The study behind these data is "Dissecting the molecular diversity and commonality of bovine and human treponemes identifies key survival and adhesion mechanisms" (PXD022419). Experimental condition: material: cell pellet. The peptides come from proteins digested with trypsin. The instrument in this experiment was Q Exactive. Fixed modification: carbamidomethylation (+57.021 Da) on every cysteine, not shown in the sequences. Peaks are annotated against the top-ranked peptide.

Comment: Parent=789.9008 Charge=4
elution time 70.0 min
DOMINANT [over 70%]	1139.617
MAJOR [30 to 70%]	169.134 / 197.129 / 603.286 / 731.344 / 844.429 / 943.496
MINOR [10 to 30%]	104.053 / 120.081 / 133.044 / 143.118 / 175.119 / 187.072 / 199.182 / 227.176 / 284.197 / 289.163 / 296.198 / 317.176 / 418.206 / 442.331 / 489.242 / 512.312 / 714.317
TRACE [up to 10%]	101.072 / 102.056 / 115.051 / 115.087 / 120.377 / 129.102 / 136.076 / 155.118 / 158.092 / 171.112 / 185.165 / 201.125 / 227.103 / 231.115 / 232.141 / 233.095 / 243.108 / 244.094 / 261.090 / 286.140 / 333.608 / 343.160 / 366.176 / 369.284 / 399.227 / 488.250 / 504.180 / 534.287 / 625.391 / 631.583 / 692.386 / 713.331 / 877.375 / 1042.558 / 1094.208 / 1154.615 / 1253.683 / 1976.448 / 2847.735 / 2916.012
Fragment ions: {"y11": 1139.62, "y8": 844.43, "y7": 731.34, "y9": 943.50, "internal PV-CO": 169.13, "y6": 603.29, "internal PV": 197.13, "y3": 289.16, "a2": 199.18, "b2": 227.18, "b3": 284.20, "internal PVV": 296.20, "M immonium": 104.05, "internal EG": 187.07, "y1": 175.12, "y4": 418.21, "y7-NH3": 714.32, "y5": 489.24, "b5": 512.31, "C(cam) immonium": 133.04, "internal IG-CO": 143.12, "internal IG": 171.11, "E immonium": 102.06, "y1-NH3": 158.09, "internal EGG": 244.09, "y10": 1042.56, "internal VM": 231.12, "internal ME": 261.09, "y7-H2O": 713.33, "b6": 625.39, "internal GID": 286.14, "internal IGID": 399.23, "internal GG": 115.05, "y2": 232.14, "internal ME-CO": 233.10, "internal EP": 227.10, "y7²⁺": 366.18, "Q immonium": 101.07, "internal QN": 243.11}
Suggested sequence: IIGIDLGTTNSCVAVMEGGEPVVIQNAEGGR
Match confidence: very strong
Elemental formula: C132H222N38O47S2
Calculated mass: 3155.5591 Da
Precursor error: +4.7 ppm
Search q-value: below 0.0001
Protein match: Chaperone protein DnaK (dnaK, A0A0B7GVT9)
Order not shown by the fragments: I4-D5, G7-E20